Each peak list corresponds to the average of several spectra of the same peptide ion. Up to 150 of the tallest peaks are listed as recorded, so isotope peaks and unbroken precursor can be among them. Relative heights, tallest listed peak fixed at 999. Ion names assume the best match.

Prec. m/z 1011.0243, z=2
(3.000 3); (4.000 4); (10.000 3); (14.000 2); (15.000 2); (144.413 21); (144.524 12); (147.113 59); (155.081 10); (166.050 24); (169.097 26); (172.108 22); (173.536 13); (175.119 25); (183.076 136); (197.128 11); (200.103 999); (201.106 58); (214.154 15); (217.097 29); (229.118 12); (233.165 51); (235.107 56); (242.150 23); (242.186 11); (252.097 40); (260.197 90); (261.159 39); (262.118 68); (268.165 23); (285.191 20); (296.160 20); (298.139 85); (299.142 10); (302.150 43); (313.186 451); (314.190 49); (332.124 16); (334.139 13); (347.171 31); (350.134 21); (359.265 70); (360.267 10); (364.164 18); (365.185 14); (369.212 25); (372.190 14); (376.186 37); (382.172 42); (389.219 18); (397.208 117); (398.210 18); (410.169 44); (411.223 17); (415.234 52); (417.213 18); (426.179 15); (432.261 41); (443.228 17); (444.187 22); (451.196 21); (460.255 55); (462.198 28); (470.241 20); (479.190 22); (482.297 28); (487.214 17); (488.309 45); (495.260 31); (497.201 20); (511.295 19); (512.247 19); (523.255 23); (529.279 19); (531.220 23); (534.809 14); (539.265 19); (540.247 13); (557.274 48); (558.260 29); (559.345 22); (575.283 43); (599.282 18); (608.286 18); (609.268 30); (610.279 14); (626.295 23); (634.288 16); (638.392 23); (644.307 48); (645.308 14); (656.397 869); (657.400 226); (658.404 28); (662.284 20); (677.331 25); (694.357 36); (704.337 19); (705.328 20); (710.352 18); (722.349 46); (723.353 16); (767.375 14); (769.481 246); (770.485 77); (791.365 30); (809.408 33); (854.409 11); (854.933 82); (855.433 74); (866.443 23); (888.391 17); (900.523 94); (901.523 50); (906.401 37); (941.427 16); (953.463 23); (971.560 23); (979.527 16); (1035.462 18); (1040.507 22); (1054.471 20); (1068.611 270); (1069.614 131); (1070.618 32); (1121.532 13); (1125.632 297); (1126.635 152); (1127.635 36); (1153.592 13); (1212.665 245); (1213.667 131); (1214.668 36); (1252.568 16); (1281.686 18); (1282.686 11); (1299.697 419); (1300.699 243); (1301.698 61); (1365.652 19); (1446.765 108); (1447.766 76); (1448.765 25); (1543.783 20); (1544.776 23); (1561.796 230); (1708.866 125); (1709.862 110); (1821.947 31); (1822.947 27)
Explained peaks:
  147.11 y1 +K
  260.20 y2 +L
  359.27 y3 +V
  488.31 y4 +E
  559.35 y5 +A
  656.40 y6 +P
  769.48 y7 +L
  900.52 y8 +M
  971.56 y9 +A
  1068.61 y10 +P
  534.81 y10(2+)
  1125.63 y11 +G
  1212.67 y12 +S
  1299.70 y13 +S
  1446.77 y14 +F
  1561.80 y15 +N[Deamidated]
  1708.87 y16 +F
  854.93 y16(2+)
  1821.95 y17 +I
  200.10 b2 +AQ
  313.19 b3 +I
  460.26 b4 +F
  575.28 b5 +N[Deamidated]
  722.35 b6 +F
  1121.53 b11
  1252.57 b12 +M
  1365.65 b13 +L
  242.19 y2-H2O
  638.39 y6-H2O
  1281.69 y13-H2O
  1543.78 y15-H2O
  1544.78 y15-NH3
  183.08 b2-NH3
  296.16 b3-NH3
  443.23 b4-NH3
  557.27 b5-H2O
  558.26 b5-NH3
  704.34 b6-H2O
  705.33 b6-NH3
  791.37 b7-H2O
  172.11 a2
  285.19 a3
  432.26 a4
  694.36 a6
  155.08 int GP
  169.10 int PA
  214.15 int QI-CO
  217.10 int FS-H2O
  229.12 int EV
  233.17 int IF-CO
  235.11 int FS
  242.15 int QI
  261.16 int IF
  298.14 int PAE
  332.12 int N[Deamidated]FS-H2O
  350.13 int N[Deamidated]FS
  376.19 int IFN[Deamidated]
  389.22 int QIF
  397.21 int PAEV
  410.17 int FN[Deamidated]F
  411.22 int LPAE
  497.20 int FN[Deamidated]FS
  523.26 int IFN[Deamidated]F
  201.11 b2+i
  299.14 int PAE+i
  314.19 b3+i
  360.27 y3+i
  398.21 int PAEV+i
  657.40 y6+i
  658.40 y6+2i
  723.35 b6+i
  770.49 y7+i
  855.43 y16(2+)+i
  901.52 y8+i
  1069.61 y10+i
  1070.62 y10+2i
  1126.64 y11+i
  1127.64 y11+2i
  1213.67 y12+i
  1214.67 y12+2i
  1282.69 y13-H2O+i
  1300.70 y13+i
  1301.70 y13+2i
  1447.77 y14+i
  1448.77 y14+2i
  1709.86 y16+i
  1822.95 y17+i
Leading candidate: AQIFN[Deamidated]FSSGPAMLPAEVLK, probability 0.99
Modifications: deamidation on N5 | Elemental formula: C93H145N21O27S | Calculated mass: 2020.0339 Da | Matched intensity: 85% | Backbone bonds with an ion: 17 of 18 | Protein: Phosphoserine aminotransferase (serC, P23721) | Protein positions: 2-20 | Protein's organism: Escherichia coli

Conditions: The biological material was derived from Escherichia coli. Fragmented by HCD.